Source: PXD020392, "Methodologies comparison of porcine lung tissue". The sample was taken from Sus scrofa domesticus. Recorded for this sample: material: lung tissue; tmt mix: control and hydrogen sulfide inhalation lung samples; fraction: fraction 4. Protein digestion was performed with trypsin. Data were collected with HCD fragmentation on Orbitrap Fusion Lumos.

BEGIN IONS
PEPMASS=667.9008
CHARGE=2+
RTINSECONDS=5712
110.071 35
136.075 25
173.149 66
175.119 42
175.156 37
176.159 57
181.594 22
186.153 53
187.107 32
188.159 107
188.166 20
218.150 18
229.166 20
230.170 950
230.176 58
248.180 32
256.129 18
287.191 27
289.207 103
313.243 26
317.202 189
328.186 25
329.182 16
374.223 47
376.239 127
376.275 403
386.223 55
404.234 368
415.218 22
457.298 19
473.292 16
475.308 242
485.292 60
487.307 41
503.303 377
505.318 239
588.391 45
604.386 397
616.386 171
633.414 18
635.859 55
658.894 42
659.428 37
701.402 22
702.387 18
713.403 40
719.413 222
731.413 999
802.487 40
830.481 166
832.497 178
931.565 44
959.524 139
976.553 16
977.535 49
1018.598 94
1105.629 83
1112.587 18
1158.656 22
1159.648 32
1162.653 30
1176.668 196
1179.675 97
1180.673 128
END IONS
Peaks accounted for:
376.28 y1
505.32 y2
604.39 y3
719.41 y4
832.50 y5
931.57 y6
1018.60 y7
317.20 b1
404.23 b2
503.30 b3
616.39 b4
731.41 b5
830.48 b6
959.52 b7
487.31 y2-H2O
701.40 y4-H2O
702.39 y4-NH3
386.22 b2-H2O
485.29 b3-H2O
713.40 b5-H2O
289.21 a1
376.24 a2
475.31 a3
588.39 a4
802.49 a6
658.89 precursor-H2O²⁺
187.11 internal SV
328.19 internal VLD
415.22 internal SVLD
230.17 intact tag
Assignment: (tmt)-SSVLDVEK(tmt) [confident, 99%]
Molecular formula: C53[13C]8H105N11[15N]2O19
Explained intensity: 79%
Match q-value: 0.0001
Stretches of unproven order: none